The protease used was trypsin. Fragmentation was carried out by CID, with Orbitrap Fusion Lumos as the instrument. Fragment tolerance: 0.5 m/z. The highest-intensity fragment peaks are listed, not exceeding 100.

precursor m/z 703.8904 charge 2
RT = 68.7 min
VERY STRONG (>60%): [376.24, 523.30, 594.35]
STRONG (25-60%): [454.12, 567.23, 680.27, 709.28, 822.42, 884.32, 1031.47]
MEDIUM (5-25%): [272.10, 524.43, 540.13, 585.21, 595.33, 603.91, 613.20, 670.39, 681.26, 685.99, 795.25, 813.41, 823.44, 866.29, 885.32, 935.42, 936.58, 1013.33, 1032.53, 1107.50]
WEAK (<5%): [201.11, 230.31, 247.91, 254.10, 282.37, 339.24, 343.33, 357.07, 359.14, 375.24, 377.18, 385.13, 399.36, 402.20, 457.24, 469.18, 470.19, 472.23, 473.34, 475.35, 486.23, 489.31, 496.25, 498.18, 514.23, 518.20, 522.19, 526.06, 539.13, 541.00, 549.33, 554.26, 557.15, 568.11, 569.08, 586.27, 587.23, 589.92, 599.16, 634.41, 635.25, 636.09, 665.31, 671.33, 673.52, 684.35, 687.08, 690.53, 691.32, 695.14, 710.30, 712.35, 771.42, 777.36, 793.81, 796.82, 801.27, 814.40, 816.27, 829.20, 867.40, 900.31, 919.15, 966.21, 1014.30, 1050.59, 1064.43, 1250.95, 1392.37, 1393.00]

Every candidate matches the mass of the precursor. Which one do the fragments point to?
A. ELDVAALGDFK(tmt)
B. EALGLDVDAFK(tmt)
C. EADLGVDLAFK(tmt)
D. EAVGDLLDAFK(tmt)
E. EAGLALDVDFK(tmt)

Candidate D, EAVGDLLDAFK(tmt).

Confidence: firm, 99%
Annotated peaks: y1 +K(tmt) at 376.24, y2 +F at 523.30, y3 +A at 594.35, y4 +D at 709.28, y5 +L at 822.42, y6 +L at 935.42, y7 +D at 1050.59, y8 +G at 1107.50, y9^2+ +V at 603.91, b2 +EA at 201.11, b4 +VG at 357.07, b5 +D at 472.23, b6 +L at 585.21, b8 +LD at 813.41, b9 +A at 884.32, b10 +F at 1031.47, y1-17 at 359.14, y4-18 at 691.32, b5-18 at 454.12, b6-18 at 567.23, b7-18 at 680.27, b8-18 at 795.25, b9-18 at 866.29, b10-18 at 1013.33, a3 at 272.10, a7 at 670.39, y1 13C at 377.18, y2 13C at 524.43, b6-18 13C at 568.11, b6 13C at 586.27, y3 13C at 595.33, b7-18 13C at 681.26, y4 13C at 710.30, b8 13C at 814.40, y5 13C at 823.44, b9-18 13C at 867.40, b9 13C at 885.32, y6 13C at 936.58, b10-18 13C at 1014.30